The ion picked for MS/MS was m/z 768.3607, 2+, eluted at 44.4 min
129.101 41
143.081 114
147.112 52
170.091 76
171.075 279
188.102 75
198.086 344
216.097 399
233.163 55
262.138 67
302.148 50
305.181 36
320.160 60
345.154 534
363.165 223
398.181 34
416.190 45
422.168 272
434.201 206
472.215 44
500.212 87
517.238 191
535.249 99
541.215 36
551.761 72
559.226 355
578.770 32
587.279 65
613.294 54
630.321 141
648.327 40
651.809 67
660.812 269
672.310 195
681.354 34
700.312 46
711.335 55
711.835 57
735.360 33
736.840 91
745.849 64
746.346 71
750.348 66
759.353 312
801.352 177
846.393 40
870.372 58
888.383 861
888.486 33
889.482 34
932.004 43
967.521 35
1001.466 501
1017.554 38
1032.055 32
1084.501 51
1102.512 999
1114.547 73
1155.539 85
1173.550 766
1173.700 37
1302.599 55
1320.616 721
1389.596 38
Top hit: [+57.0215]-GTFATLSELHC[+57.0215]DK, 80%
Precursor neutral mass: 1534.707 Da
Identified fragments: y1 at 147.112 | y2 at 262.138 | y3 at 422.168 | y4 at 559.226 | y5 at 672.310 | y6 at 801.352 | y7 at 888.383 | y8 at 1001.466 | y9 at 1102.512 | y9 2+ at 551.761 | y10 at 1173.550 | y10 2+ at 587.279 | y11 at 1320.616 | y11 2+ at 660.812 | y12 2+ at 711.335 | b2 at 216.097 | b3 at 363.165 | b4 at 434.201 | b5 at 535.249 | b6 at 648.327 | b7 at 735.360 | b10 at 1114.547 | b12 at 1389.596 | y1-H2O at 129.101 | y4-H2O at 541.215 | y7-H2O at 870.372 | y9-H2O at 1084.501 | y10-H2O at 1155.539 | y10-NH3 2+ at 578.770 | y11-H2O at 1302.599 | y11-H2O 2+ at 651.809 | b2-H2O at 198.086 | b3-H2O at 345.154 | b4-H2O at 416.190 | b5-H2O at 517.238 | b6-H2O at 630.321 | b8-H2O at 846.393 | a2 at 188.102 | parent-H2O 2+ at 759.353 | TFA-H2O internal at 302.148 | TFA internal at 320.160 | y12 2+ 13C at 711.835

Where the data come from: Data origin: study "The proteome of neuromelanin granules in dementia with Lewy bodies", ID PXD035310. The sample under study is from Homo sapiens. The peptides come from proteins digested with trypsin. Fragment spectra were generated by HCD and measured on Orbitrap Fusion Lumos.